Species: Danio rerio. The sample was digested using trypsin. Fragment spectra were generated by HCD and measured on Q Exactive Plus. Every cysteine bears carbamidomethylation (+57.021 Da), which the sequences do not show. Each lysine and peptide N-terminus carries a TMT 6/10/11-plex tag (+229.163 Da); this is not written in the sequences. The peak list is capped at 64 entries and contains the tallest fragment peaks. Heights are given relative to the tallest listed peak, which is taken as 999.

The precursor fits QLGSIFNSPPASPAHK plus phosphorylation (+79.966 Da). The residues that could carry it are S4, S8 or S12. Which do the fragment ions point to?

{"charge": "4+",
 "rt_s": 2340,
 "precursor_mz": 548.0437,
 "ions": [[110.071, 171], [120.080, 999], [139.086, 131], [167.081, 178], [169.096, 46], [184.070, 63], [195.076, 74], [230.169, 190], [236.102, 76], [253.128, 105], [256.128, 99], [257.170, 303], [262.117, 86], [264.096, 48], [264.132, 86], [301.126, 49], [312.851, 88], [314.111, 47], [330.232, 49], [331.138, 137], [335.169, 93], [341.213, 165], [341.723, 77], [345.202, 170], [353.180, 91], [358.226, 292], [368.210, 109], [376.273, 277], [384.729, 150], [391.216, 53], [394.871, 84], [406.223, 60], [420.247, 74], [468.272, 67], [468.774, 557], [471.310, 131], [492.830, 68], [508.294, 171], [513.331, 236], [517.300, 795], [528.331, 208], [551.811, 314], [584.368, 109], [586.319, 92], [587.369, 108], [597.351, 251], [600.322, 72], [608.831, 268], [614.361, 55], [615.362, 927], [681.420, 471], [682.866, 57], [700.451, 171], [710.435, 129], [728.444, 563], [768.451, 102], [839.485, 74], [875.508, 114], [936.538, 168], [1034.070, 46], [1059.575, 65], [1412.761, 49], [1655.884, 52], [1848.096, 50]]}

The modification is assigned to S8: QLGSIFNS(ph)PPASPAHK. What is seen for b4 at 615.362, b5 at 728.444 and b6 at 875.508 fits S8 and does not fit S4. There is a fit between y8(3+) at 345.202, y7(2+) at 468.774 and y8(2+) at 517.300 and S8, and none between y8(3+) at 345.202, y7(2+) at 468.774 and y8(2+) at 517.300 and S12.

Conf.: firm, 99%
Peak annotations: 376.273 (y1); 513.331 (y2); 257.170 (y2(2+)); 584.368 (y3); 681.420 (y4); 341.213 (y4(2+)); 768.451 (y5); 384.729 (y5(2+)); 839.485 (y6); 420.247 (y6(2+)); 936.538 (y7); 468.774 (y7(2+)); 312.851 (y7(3+)); 517.300 (y8(2+)); 345.202 (y8(3+)); 358.226 (b1); 471.310 (b2); 528.331 (b3); 615.362 (b4); 728.444 (b5); 875.508 (b6); 508.294 (y8-18(2+)); 551.811 (y9-98(2+)); 608.831 (y10-98(2+)); 597.351 (b4-18); 710.435 (b5-18); 330.232 (a1); 587.369 (a4); 700.451 (a5); 169.096 (internal PA); 256.128 (internal PAS); 262.117 (internal FN); 353.180 (internal PPAS); 110.071 (immonium H); 120.080 (immonium F); 230.169 (intact tag)